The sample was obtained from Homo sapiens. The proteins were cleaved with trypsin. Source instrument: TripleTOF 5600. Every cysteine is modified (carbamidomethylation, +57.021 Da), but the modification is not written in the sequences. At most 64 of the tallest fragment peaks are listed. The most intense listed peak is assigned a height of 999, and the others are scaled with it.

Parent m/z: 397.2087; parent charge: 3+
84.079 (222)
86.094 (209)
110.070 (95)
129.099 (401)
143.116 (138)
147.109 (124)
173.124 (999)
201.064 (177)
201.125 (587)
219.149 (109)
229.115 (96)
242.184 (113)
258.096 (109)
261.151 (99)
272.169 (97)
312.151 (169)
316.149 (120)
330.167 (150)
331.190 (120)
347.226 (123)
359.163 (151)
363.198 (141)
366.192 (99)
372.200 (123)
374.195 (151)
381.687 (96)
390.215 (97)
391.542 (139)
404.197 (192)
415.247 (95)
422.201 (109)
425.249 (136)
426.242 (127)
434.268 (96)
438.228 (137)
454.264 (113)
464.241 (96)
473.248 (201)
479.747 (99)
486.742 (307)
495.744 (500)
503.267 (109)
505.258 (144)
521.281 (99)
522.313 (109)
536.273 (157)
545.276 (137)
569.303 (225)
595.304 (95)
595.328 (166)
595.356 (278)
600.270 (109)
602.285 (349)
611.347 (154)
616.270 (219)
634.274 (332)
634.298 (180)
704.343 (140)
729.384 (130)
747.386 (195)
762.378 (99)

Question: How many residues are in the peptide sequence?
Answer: 11 residues long.

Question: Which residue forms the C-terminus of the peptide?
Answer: Lysine, symbol K.

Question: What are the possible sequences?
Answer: {"DLTIPESSTVK": "high, 90%"}

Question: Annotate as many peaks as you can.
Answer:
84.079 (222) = none
86.094 (209) = L/I immonium
110.070 (95) = none
129.099 (401) = none
143.116 (138) = none
147.109 (124) = none
173.124 (999) = none
201.064 (177) = none
201.125 (587) = a2
219.149 (109) = none
229.115 (96) = b2
242.184 (113) = none
258.096 (109) = none
261.151 (99) = y5++
272.169 (97) = none
312.151 (169) = b3-H2O
316.149 (120) = none
330.167 (150) = b3
331.190 (120) = none
347.226 (123) = y3
359.163 (151) = none
363.198 (141) = none
366.192 (99) = none
372.200 (123) = none
374.195 (151) = y7++
381.687 (96) = none
390.215 (97) = none
391.542 (139) = precursor-NH3+++
404.197 (192) = none
415.247 (95) = none
422.201 (109) = none
425.249 (136) = none
426.242 (127) = none
434.268 (96) = y4
438.228 (137) = none
454.264 (113) = none
464.241 (96) = none
473.248 (201) = none
479.747 (99) = none
486.742 (307) = none
495.744 (500) = none
503.267 (109) = none
505.258 (144) = none
521.281 (99) = none
522.313 (109) = none
536.273 (157) = none
545.276 (137) = none
569.303 (225) = none
595.304 (95) = none
595.328 (166) = none
595.356 (278) = none
600.270 (109) = none
602.285 (349) = none
611.347 (154) = none
616.270 (219) = none
634.274 (332) = none
634.298 (180) = none
704.343 (140) = none
729.384 (130) = y7-H2O
747.386 (195) = y7
762.378 (99) = none